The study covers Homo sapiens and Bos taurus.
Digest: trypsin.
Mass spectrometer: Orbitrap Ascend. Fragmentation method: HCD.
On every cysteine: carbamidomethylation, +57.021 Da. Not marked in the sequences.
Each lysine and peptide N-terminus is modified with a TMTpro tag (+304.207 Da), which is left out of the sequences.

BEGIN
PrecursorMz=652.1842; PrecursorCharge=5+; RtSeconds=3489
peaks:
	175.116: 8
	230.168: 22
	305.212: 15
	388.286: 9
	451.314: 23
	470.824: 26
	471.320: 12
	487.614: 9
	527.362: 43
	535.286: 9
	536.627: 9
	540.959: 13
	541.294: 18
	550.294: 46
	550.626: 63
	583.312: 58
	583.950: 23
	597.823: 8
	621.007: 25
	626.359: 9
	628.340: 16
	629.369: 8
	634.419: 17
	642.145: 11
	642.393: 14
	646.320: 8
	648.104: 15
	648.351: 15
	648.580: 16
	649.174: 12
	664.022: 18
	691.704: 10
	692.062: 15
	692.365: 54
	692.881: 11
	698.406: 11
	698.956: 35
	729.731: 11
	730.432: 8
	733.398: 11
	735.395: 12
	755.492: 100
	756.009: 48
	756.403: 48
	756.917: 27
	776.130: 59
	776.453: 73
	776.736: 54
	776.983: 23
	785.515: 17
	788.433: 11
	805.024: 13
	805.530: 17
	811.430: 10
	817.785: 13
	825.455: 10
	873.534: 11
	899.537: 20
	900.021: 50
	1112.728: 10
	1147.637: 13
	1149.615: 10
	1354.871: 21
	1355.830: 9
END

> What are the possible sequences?
GTNDMKQQHVIETLIGKK 99%

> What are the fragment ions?
305.212 is intact tag | 451.314 is y1+ | 470.824 is y3++ | 527.362 is y4++ | 550.294 is b9+++ | 550.626 is b9+++ iso1 | 583.312 is b10+++ | 621.007 is b11+++ | 628.340 is b6++ | 634.419 is y6++ | 648.580 is parent-H2O^5 | 664.022 is b12+++ | 692.365 is b7++ | 698.956 is y7++ | 735.395 is b14+++ | 755.492 is y8++ | 756.403 is b8++ | 805.024 is y9++ | 805.530 is y9++ iso1

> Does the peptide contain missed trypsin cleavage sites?
2, on the C-terminal side of K6 and K17.

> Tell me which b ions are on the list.
b6, b7, b8, b9, b10, b11, b12 and b14.